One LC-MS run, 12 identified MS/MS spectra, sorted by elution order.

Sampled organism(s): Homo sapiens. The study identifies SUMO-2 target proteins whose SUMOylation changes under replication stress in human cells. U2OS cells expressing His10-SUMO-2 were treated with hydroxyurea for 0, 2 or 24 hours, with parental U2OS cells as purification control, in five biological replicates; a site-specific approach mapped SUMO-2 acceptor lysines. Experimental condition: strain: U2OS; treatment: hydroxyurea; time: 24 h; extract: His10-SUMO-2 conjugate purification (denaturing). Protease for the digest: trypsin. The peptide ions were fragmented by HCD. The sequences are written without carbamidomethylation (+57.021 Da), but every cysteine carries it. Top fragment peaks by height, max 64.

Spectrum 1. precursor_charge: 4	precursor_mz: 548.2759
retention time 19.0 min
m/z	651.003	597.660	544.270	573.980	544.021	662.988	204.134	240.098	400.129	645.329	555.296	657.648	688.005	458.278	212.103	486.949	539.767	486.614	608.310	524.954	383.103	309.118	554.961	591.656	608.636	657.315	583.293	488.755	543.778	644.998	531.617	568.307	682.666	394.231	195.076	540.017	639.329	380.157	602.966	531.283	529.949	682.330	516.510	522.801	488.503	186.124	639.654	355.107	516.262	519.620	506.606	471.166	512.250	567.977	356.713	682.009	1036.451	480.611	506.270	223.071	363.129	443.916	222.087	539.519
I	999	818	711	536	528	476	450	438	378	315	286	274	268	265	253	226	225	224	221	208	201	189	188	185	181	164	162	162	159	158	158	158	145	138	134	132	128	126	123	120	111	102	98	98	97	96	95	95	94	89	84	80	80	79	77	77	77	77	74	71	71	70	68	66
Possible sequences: {"[Gln->pyro-Glu]-QQCAFDRKEEGRRKVDGK": "99%"}
Formula: C90H148N32O30S | Theoretical neutral mass: 2189.0760 Da | Error: -0.7 ppm
Ions assigned:
y2-H2O: 186.124
y2: 204.134
a2: 212.103
b2-H2O: 222.087
b2-NH3: 223.071
b2: 240.098
b3-NH3: 383.103
b3: 400.129
y8++: 458.278
b4: 471.166
y12+++: 486.614
y12+++ M+1: 486.949
y16++++: 488.503
y16++++ M+1: 488.755
y9++: 522.801
y13+++: 524.954
precursor-H2O++++: 543.778
precursor-NH3++++: 544.021
precursor-NH3++++ M+1: 544.270
y14+++: 573.980
y15+++: 597.660
y16+++: 651.003
b16+++: 662.988

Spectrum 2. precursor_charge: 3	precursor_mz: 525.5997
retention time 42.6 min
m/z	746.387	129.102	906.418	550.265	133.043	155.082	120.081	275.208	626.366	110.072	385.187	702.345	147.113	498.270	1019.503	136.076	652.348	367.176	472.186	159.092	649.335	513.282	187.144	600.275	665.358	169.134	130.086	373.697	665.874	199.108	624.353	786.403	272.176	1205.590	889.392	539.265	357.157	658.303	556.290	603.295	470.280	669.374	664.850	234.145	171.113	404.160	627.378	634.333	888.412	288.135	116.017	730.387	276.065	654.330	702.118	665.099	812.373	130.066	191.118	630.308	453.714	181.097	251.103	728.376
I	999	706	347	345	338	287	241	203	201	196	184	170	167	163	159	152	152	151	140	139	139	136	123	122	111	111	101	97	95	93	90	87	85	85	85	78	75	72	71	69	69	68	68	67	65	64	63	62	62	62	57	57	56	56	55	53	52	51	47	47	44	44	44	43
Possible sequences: {"[Carbamyl]-KPTWICPVCDKK": "99%"}
Formula: C69H111N19O19S2 | Theoretical neutral mass: 1573.7745 Da | Error: +1.8 ppm
Ions assigned:
y1-H2O: 129.102
y1-NH3: 130.086
imm(C(cam)): 133.043
y1: 147.113
imm(W): 159.092
int(PT-CO): 171.113
int(PT-H2O): 181.097
int(PT): 199.108
y2: 275.208
int(CD): 276.065
int(TW): 288.135
int(CPV): 357.157
int(PTW-H2O): 367.176
y6++: 373.697
int(PTW): 385.187
int(CDK): 404.160
y7++: 453.714
int(PVCD): 472.186
int(PTWI): 498.270
b4-NH3: 539.265
y4: 550.265
b4: 556.290
y9++: 603.295
y5: 649.335
b5-NH3: 652.348
int(PTWIC): 658.303
b5: 669.374
y11++: 702.345
y6-H2O: 728.376
y6: 746.387
b6-NH3: 812.373
y7-H2O: 888.412
y7-NH3: 889.392
y7: 906.418
y8: 1019.503
y9: 1205.590

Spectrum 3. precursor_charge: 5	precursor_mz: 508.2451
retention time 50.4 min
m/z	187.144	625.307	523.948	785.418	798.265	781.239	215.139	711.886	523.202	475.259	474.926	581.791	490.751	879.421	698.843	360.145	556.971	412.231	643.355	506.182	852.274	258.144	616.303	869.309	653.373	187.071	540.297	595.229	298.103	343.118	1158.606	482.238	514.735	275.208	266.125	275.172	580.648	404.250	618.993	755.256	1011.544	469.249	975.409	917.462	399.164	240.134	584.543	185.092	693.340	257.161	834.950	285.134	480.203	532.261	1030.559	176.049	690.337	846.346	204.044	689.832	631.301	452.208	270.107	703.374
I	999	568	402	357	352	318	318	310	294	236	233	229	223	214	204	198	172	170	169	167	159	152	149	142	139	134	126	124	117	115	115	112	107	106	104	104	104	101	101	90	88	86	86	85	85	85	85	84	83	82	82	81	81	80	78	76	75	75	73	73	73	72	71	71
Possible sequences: {"[Carbamyl]-CRYCDAVFHERYALIQHQK": "99%"}
Formula: C110H165N35O31S2 | Theoretical neutral mass: 2536.1852 Da | Error: +1.5 ppm
Ions assigned:
a1: 176.049
int(DA): 187.071
b1: 204.044
y2-H2O: 257.161
y2-NH3: 258.144
int(QH): 266.125
y2: 275.172
int(FH): 285.134
b2-NH3: 343.118
b2: 360.145
y3: 412.231
y11+++: 474.926
y11+++ M+1: 475.259
int(RYC): 480.203
b3-NH3: 506.182
y12+++: 523.948
y13+++: 556.971
y14+++: 580.648
int(RYCD): 595.229
y15+++: 618.993
y10++: 643.355
y5: 653.373
y11-NH3++: 703.374
y11++: 711.886
b5-NH3: 781.239
y12++: 785.418
b5: 798.265
y13++: 834.950
b6-NH3: 852.274
b6: 869.309

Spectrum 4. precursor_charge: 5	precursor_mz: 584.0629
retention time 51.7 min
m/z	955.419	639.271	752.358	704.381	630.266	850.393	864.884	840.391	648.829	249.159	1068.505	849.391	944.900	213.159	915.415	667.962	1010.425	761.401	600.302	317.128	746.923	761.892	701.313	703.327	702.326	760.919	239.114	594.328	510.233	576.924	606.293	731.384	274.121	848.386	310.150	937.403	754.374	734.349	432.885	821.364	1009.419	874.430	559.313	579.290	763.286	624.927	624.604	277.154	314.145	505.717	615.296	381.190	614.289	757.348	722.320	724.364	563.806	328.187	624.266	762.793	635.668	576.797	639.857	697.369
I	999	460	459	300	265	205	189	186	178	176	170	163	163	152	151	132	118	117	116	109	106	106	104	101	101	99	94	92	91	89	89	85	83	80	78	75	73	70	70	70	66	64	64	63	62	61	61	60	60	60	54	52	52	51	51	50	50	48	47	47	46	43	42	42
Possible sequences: {"THAAEELYLCSECGRCFTHSAAFAK": "99%"}
Formula: C124H186N36O40S3 | Theoretical neutral mass: 2915.2789 Da | Error: -0.3 ppm
Ions assigned:
b2: 239.114
b3: 310.150
b4: 381.190
b5: 510.233
y15+++: 576.924
y6: 594.328
y16+++: 630.266
b6: 639.271
y17+++: 667.962
y18+++: 722.320
a7: 724.364
y7: 731.384
b7-H2O: 734.349
b7: 752.358
y14++: 821.364
y15++: 864.884
b8: 915.415
y16++: 944.900

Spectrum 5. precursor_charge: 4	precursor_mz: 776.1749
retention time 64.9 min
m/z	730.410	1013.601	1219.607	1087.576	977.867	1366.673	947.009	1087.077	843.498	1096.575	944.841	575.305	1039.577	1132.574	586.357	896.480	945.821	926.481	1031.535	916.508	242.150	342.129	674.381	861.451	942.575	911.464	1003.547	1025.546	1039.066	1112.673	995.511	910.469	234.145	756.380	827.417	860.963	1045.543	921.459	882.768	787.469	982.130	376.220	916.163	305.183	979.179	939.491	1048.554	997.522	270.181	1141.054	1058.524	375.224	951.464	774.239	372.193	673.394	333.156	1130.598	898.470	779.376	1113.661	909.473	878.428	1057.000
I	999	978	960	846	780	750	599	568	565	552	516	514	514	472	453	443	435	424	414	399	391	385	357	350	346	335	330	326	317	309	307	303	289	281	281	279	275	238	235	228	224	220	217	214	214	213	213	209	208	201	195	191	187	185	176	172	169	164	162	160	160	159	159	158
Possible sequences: {"AVVSGNARNGVALTALDQDHVAVLGSPLAASK": "99%"}
Formula: C133H225N41O44 | Theoretical neutral mass: 3100.6629 Da | Error: +2.4 ppm
Ions assigned:
y2: 234.145
b3: 270.181
y3: 305.183
y4: 376.220
y6: 586.357
y7: 673.394
y8: 730.410
y9: 843.498
y17++: 860.963
y18++: 896.480
b10: 926.481
y10: 942.575
y29+++: 944.841
y19++: 947.009
y30+++: 977.867
b20++: 995.511
y20++: 1003.547
y11: 1013.601
b11: 1025.546
y21++: 1039.066
y21++ M+1: 1039.577
b12: 1096.575
y12: 1112.673

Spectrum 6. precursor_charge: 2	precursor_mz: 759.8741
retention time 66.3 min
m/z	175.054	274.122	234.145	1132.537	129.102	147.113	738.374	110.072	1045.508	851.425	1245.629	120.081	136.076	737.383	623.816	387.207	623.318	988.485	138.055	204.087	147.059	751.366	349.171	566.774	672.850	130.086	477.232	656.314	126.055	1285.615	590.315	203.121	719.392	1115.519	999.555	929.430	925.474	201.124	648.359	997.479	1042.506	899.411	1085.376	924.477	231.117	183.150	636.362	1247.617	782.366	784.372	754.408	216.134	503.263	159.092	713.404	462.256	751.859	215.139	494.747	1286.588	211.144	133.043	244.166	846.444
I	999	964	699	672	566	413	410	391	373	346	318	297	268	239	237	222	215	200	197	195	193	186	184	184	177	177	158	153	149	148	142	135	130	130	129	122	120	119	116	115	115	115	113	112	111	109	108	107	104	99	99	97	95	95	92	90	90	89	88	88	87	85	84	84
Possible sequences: {"[Carbamyl]-MVLSGHNFLQDSK": "99%"}
Formula: C65H103N19O21S | Theoretical neutral mass: 1517.7297 Da | Error: +2.6 ppm
Ions assigned:
imm(H): 110.072
imm(F): 120.081
y1-H2O: 129.102
y1-NH3: 130.086
a1: 147.059
y1: 147.113
b1: 175.054
int(LS): 201.124
y2-H2O: 216.134
y2: 234.145
b2: 274.122
y3: 349.171
b3: 387.207
y4: 477.232
y8++: 494.747
int(NFLQ): 503.263
y10++: 566.774
y5: 590.315
y11++: 623.318
y11++ M+1: 623.816
y12++: 672.850
y6: 737.383
precursor-NH3++: 751.366
b7: 782.366
y7: 851.425
b8: 929.430
y8: 988.485
b9: 1042.506
y9: 1045.508
y10-NH3: 1115.519
y10: 1132.537
y11: 1245.629

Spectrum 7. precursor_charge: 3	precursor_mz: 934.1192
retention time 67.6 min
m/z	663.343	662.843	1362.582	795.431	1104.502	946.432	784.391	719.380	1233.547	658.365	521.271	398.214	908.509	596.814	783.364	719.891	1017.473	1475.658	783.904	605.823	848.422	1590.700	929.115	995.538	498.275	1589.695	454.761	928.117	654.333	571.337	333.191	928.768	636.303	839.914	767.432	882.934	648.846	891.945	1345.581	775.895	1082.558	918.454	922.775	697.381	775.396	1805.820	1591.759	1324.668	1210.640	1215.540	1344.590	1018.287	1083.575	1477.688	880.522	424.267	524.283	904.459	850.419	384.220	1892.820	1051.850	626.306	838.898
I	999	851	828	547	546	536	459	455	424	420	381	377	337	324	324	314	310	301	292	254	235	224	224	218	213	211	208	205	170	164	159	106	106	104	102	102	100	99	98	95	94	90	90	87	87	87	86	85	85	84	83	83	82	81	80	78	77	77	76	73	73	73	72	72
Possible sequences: {"RGPLFSHLSSQNIEESAYFDSTWK with an M+1 precursor": "90%"}
Formula: C126H183N33O40 | Theoretical neutral mass: 2798.3300 Da
Ions assigned:
y2: 333.191
b7++: 398.214
b4: 424.267
b8++: 454.761
b9++: 498.275
y4: 521.271
b5: 571.337
b11-H2O++: 596.814
b11++: 605.823
y5: 636.303
b12-NH3++: 654.333
b6: 658.365
b12++: 662.843
b12++ M+1: 663.343
b13++: 719.380
a7: 767.432
b14-NH3++: 775.396
b14-NH3++ M+1: 775.895
y6: 783.364
b14++: 783.904
b7: 795.431
b15-NH3++: 839.914
b15++: 848.422
b16-H2O++: 882.934
b16++: 891.945
b8: 908.509
b17-H2O++: 918.454
precursor-NH3+++: 928.117
y7: 946.432
b9: 995.538
y8: 1017.473
b10: 1082.558
y9: 1104.502
b11: 1210.640
y10-H2O: 1215.540
y10: 1233.547
b12: 1324.668
y11-H2O: 1344.590
y11-NH3: 1345.581
y11: 1362.582
y12: 1475.658
y13: 1589.695
y13 M+1: 1590.700

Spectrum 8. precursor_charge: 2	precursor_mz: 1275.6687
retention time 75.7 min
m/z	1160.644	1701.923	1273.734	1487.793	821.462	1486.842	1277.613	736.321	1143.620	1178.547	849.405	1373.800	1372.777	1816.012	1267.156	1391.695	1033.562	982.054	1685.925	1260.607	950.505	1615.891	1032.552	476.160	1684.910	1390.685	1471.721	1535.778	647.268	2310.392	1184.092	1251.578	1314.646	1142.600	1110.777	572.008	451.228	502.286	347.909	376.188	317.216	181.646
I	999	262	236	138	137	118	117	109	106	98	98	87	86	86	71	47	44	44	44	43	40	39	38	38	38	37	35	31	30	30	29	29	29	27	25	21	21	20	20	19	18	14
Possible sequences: {"LASSDDFISQNVIPLEAYRNGLK": "90%"}
Formula: C113H180N30O37 | Theoretical neutral mass: 2549.3126 Da | Error: +4.0 ppm
Ions assigned:
y3: 317.216
int(DFI): 376.188
b7: 736.321
y7: 821.462
b8: 849.405
y8: 950.505
y10-NH3: 1143.620
y10: 1160.644
b11: 1178.547
precursor-NH3++: 1267.156
y11: 1273.734
b12: 1277.613
y12: 1372.777
b13: 1390.685
b13 M+1: 1391.695
y13: 1486.842
y15-NH3: 1684.910
y15-NH3 M+1: 1685.925
y15: 1701.923

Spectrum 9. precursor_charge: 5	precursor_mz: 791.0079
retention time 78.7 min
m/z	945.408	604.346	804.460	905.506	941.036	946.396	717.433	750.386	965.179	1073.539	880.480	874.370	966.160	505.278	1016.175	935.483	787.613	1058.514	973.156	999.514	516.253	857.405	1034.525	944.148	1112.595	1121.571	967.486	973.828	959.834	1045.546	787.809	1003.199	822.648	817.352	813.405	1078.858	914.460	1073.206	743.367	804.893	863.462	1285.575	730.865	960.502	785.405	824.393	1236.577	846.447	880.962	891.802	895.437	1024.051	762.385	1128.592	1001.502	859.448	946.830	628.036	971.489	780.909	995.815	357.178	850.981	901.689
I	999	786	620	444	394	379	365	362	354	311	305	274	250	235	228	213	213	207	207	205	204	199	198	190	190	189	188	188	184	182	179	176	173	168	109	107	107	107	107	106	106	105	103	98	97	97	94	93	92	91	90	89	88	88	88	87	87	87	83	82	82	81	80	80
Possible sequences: {"RPFDGEDGALGQQQYLTRLRELQSASETSLVNFPK": "90%"}
Formula: C172H272N50O57 | Theoretical neutral mass: 3949.9922 Da | Error: +2.7 ppm
Ions assigned:
int(DGAL): 357.178
y4: 505.278
b4: 516.253
y5: 604.346
y6: 717.433
precursor-NH3^5: 787.613
precursor-NH3^5 M+1: 787.809
y7: 804.460
b7: 817.352
b8: 874.370
y8: 905.506
b25+++: 944.148
b9: 945.408
y25+++: 965.179
b26+++: 973.156
b27+++: 1016.175
y28+++: 1045.546
b19++: 1073.539
b29+++: 1078.858
y10: 1121.571

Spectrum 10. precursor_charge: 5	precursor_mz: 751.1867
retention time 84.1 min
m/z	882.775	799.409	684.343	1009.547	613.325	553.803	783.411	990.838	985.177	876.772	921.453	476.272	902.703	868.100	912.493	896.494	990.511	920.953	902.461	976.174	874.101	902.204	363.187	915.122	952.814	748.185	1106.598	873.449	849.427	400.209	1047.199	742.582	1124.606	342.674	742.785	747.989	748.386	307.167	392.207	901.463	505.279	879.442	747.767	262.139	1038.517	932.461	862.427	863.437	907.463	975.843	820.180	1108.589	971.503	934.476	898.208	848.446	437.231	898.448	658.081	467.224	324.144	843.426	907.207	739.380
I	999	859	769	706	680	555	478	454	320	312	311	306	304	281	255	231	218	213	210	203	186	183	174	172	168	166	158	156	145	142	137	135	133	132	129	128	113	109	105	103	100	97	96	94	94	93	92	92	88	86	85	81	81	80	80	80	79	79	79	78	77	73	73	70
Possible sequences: {"[Carbamyl]-ARDINAVLIDMERQGDVYRQGTTPPIWHLTDK": "90%"}
Formula: C163H259N49O51S | Theoretical neutral mass: 3750.8900 Da | Error: +1.9 ppm
Ions assigned:
y2: 262.139
y5++: 307.167
int(WH): 324.144
b6++: 342.674
y3: 363.187
b7++: 392.207
y6++: 400.209
int(IWH): 437.231
int(HLTD): 467.224
y4: 476.272
y8++: 505.279
y9++: 553.803
y5: 613.325
b6: 684.343
b7: 783.411
y6: 799.409
b15++: 863.437
y22+++: 876.772
b23+++: 882.775
b8: 896.494
y15-NH3++: 898.448
y7: 912.493
b24+++: 915.122
b16++: 920.953
b16++ M+1: 921.453
y24+++: 952.814
b26+++: 985.177
y25+++: 990.511
y25+++ M+1: 990.838
y8: 1009.547
b27+++: 1047.199
y9: 1106.598
b10: 1124.606

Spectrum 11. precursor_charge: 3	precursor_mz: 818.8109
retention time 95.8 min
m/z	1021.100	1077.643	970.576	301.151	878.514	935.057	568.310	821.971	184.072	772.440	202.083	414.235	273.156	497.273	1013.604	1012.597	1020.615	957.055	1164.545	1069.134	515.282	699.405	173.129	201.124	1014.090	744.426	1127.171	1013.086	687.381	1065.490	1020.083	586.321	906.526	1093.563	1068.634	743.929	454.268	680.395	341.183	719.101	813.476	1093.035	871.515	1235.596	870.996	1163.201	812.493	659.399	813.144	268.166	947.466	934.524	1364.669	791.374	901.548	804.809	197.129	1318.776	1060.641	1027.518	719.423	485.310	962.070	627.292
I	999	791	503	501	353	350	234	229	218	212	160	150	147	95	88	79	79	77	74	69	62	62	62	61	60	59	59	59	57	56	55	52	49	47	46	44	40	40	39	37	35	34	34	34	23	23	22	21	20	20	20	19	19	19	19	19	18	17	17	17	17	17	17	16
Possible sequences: {"[Carbamyl]-SAVLTALIVGLGGRAVATNRGSSLK": "90%"}
Formula: C105H188N34O33 | Theoretical neutral mass: 2453.4078 Da | Error: +1.2 ppm
Ions assigned:
int(SL-CO): 173.129
b2-H2O: 184.072
int(SL): 201.124
b2: 202.083
a3: 273.156
b3: 301.151
b4: 414.235
b5-H2O: 497.273
b5: 515.282
b6-H2O: 568.310
b6: 586.321
y14++: 687.381
b7: 699.405
y15++: 743.929
y15++ M+1: 744.426
y16++: 772.440
b8: 812.493
y17++: 821.971
y18++: 878.514
y19++: 935.057
y20-NH3++: 962.070
y20++: 970.576
y21++: 1021.100
y22-H2O++: 1068.634
y22-NH3++: 1069.134
y22++: 1077.643
y23++: 1127.171

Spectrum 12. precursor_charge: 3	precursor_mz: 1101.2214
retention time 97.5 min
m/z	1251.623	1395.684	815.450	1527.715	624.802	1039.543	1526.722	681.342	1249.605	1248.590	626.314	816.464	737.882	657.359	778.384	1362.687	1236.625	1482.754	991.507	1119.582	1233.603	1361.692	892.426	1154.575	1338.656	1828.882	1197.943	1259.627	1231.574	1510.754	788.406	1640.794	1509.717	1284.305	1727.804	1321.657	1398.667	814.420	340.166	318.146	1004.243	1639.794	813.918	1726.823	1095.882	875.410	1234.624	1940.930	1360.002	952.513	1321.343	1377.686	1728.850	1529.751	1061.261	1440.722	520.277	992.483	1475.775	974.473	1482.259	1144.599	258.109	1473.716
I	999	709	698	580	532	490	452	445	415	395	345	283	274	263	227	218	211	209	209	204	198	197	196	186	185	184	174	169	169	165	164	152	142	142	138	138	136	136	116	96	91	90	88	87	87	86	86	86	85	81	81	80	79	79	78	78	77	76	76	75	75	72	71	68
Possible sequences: {"GPQGPGGGGINVQEILTSIMGSPN[Deamidated]SHPSEELLK": "95%"}
Formula: C141H229N39O50S | Theoretical neutral mass: 3300.6296 Da | Error: +3.9 ppm
Ions assigned:
int(QE): 258.109
b4: 340.166
y9++: 520.277
y11++: 626.314
b10: 778.384
y7: 815.450
b11-NH3: 875.410
b11: 892.426
y8: 952.513
b12-NH3: 974.473
b12: 991.507
y9: 1039.543
y10: 1154.575
b14-NH3: 1231.574
y11-H2O: 1233.603
b14: 1248.590
y11: 1251.623
y12: 1338.656
b15: 1361.692
b15 M+1: 1362.687
y13-H2O: 1377.686
y13: 1395.684
y14-NH3: 1509.717
y14: 1526.722
y14 M+1: 1527.715
y15: 1639.794
y15 M+1: 1640.794
y16: 1726.823
y18: 1940.930